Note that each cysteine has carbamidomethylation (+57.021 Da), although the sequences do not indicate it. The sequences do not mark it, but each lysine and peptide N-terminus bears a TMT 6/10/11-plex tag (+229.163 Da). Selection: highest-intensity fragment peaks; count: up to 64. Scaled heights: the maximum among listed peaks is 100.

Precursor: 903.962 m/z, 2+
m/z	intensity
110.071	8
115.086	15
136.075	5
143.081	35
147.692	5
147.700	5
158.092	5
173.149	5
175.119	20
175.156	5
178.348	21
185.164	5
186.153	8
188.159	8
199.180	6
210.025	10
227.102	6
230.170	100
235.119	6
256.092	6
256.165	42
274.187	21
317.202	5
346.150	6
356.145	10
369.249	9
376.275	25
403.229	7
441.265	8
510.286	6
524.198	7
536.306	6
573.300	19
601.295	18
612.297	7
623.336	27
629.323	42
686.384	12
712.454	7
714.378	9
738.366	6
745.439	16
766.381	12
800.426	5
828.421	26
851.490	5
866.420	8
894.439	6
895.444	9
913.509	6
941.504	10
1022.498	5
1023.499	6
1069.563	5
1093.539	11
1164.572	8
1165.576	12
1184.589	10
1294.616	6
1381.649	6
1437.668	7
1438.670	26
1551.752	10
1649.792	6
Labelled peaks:
whole tag 230.170
y1 376.275
b2 441.265
y2 536.306
a3 573.300
b3 601.295
y3 623.336
a4 686.384
b4 714.378
y4 738.366
a5 800.426
b5 828.421
y5 866.420
precursor-17(2+) 895.444
a6 913.509
b6 941.504
b7 1069.563
y7 1093.539
b8 1184.589
Possible peptides:
1. PNCLNLQDSCK, very high
Modified residues: only the fixed ones; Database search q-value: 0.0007; Residues whose order the peaks leave open: P1-N2

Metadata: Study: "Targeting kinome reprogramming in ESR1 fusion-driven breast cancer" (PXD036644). Species listed for the study: Homo sapiens and Mus musculus. Sample conditions: material: patient-derived xenograft tumor; clinical group: ER-positive breast cancer; fraction: 04. Proteolytic enzyme: trypsin. These are HCD spectra acquired on LTQ Orbitrap.